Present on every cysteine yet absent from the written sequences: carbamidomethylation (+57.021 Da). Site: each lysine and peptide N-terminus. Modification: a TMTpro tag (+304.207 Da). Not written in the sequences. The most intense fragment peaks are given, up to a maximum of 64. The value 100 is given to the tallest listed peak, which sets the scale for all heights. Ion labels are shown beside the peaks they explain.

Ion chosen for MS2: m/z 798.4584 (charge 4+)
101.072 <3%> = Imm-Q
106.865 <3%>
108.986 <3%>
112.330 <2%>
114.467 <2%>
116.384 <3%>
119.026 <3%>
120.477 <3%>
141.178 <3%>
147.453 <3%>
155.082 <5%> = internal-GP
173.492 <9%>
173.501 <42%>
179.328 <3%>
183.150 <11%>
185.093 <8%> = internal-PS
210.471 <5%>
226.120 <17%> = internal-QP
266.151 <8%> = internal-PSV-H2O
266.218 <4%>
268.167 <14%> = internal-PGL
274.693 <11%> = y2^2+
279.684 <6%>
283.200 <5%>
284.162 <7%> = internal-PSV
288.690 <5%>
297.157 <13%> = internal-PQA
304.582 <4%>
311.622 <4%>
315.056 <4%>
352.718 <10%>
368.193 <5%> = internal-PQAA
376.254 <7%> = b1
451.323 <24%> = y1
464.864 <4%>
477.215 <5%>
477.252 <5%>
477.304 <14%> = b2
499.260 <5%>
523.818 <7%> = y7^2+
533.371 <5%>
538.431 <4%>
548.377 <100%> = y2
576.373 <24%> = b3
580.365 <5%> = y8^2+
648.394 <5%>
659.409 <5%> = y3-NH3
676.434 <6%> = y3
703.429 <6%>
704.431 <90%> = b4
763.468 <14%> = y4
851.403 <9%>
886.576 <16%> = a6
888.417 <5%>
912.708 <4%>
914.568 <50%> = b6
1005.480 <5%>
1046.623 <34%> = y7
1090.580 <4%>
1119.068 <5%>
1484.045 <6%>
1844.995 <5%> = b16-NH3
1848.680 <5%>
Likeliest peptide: ATVQPLPQAAGPSNQPGLLPSVSQPK 90%
PTMs: only the fixed ones
Elemental formula: C130[13C]14H238N34[15N]4O42
Calculated mass: 3189.8007 Da
Share of listed intensity explained: 69%
Bond coverage: 11 of 25
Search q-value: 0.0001
From protein: AP2-associated protein kinase 1 (Aak1, Q3UHJ0)
Position in protein: 394-419
Precursor neutral mass: 3189.804 Da

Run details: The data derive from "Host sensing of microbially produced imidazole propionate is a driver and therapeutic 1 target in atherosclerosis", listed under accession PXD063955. The sample was prepared from Mus musculus. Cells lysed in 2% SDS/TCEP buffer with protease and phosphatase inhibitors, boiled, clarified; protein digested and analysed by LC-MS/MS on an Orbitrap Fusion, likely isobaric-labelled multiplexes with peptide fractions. Proteins were digested with trypsin. Spectra from Orbitrap Fusion, fragmentation method HCD.